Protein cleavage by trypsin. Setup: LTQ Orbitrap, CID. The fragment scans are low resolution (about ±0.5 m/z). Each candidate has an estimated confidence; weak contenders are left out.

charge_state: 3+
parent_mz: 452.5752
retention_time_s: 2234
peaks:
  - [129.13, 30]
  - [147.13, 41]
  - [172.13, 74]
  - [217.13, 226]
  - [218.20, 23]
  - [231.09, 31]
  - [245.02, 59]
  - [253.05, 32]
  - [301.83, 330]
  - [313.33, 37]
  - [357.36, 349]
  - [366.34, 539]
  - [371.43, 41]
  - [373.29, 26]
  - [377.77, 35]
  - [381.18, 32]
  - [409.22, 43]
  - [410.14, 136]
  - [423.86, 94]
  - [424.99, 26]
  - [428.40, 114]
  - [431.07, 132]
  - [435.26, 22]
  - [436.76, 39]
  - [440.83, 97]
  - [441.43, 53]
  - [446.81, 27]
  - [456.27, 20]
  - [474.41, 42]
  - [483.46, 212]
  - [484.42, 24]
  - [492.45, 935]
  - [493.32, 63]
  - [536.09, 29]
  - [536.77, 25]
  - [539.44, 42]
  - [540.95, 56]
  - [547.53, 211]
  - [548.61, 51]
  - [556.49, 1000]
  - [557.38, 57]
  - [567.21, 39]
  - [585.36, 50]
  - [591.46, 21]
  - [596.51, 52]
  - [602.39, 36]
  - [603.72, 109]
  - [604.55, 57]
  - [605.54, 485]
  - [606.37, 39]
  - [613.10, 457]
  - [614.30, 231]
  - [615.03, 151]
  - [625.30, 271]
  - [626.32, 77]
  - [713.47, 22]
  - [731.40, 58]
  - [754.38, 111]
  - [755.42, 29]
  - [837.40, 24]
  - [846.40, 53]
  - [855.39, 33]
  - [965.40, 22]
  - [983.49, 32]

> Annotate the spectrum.
| m/z | ion |
|---|---|
| 147.13 | y1 |
| 602.39 | y5 |
| 301.83 | y5^2 |
| 731.40 | y6 |
| 366.34 | y6^2 |
| 846.40 | y7 |
| 423.86 | y7^2 |
| 983.49 | y8 |
| 492.45 | y8^2 |
| 556.49 | y9^2 |
| 613.10 | y10^2 |
| 245.02 | b2 |
| 373.29 | b3 |
| 625.30 | b5 |
| 313.33 | b5^2 |
| 754.38 | b6 |
| 377.77 | b6^2 |
| 540.95 | b9^2 |
| 605.54 | b10^2 |
| 129.13 | y1-18 |
| 357.36 | y6-18^2 |
| 483.46 | y8-18^2 |
| 547.53 | y9-18^2 |
| 217.13 | a2 |
| 626.32 | b5 isotope |
| 755.42 | b6 isotope |

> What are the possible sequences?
{"MIKHDEGRIEK": 0.99}

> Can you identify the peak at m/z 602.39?
The peak at m/z 602.39 is y5: the last 5 residues (GRIEK), charge 1+.

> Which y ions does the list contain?
y1, y5, y6, y7, y8, y9 and y10.